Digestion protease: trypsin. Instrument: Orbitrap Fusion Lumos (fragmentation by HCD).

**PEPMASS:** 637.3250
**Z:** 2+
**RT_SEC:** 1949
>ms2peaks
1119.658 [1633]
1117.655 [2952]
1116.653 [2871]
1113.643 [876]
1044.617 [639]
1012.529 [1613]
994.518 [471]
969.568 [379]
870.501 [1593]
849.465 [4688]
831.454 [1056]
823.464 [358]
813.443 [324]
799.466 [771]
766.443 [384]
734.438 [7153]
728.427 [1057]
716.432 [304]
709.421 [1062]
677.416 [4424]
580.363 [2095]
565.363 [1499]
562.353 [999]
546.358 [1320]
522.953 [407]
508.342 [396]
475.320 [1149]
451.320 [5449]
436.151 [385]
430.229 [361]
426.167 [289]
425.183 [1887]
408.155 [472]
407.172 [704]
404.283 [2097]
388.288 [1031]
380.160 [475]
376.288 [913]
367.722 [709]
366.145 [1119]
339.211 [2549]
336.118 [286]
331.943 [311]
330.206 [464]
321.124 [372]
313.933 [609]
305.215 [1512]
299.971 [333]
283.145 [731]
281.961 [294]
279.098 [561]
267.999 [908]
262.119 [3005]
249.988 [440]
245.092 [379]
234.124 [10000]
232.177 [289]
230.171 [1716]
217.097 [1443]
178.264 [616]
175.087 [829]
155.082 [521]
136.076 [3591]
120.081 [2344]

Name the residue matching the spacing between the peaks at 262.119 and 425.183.
The gap comes to 163.064. The residue that fits is tyrosine (Y), residue mass 163.063.

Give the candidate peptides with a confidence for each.
NFYDGPEK(tmtpro) 0.99

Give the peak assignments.
imm. F (120.081); imm. Y (136.076); internal GP (155.082); a2 (234.124); b2-NH3 (245.092); b2 (262.119); internal YD (279.098); whole tag (305.215); internal YDG (336.118); y4++ (367.722); b3-H2O (407.172); b3-NH3 (408.155); b3 (425.183); internal FYD (426.167); y1 (451.320); y2-H2O (562.353); y2 (580.363); y3 (677.416); y4-H2O (716.432); y4 (734.438); y5-H2O (831.454); y5 (849.465); y6-H2O (994.518); y6 (1012.529)

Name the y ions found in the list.
y1, y2, y3, y4, y5 and y6.

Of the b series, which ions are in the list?
b2 and b3.

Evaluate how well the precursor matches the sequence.
The calculated m/z comes out at 637.3228, for an error of +3.4 ppm.

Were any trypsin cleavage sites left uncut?
No, none.